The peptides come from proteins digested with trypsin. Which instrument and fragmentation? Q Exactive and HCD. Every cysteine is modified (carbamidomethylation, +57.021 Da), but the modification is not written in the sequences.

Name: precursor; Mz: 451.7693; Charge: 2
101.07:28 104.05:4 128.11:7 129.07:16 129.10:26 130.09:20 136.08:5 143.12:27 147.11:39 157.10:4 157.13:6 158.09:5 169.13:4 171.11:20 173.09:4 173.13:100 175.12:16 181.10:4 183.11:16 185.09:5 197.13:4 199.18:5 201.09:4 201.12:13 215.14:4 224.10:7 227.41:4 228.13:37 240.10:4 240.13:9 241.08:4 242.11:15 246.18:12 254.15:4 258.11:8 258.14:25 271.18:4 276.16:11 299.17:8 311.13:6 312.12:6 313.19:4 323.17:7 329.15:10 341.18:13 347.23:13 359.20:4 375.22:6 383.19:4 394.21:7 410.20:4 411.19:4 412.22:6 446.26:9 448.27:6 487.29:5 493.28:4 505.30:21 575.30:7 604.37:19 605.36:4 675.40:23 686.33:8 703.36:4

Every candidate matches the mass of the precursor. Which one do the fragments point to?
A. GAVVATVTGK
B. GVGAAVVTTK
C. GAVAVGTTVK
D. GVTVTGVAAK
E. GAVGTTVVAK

C, peptide GAVAVGTTVK.

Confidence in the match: 0.99
Ions assigned: 101.07 (a(2)); 129.07 (b(2)); 129.10 (y(1)-H2O); 130.09 (y(1)-NH3); 147.11 (y(1)); 228.13 (b(3)); 240.13 (internal VGT-H2O); 246.18 (y(2)); 258.14 (internal VGT); 271.18 (a(4)); 299.17 (b(4)); 347.23 (y(3)); 359.20 (internal VGTT); 487.29 (y(5)-H2O); 505.30 (y(5)); 604.37 (y(6)); 675.40 (y(7))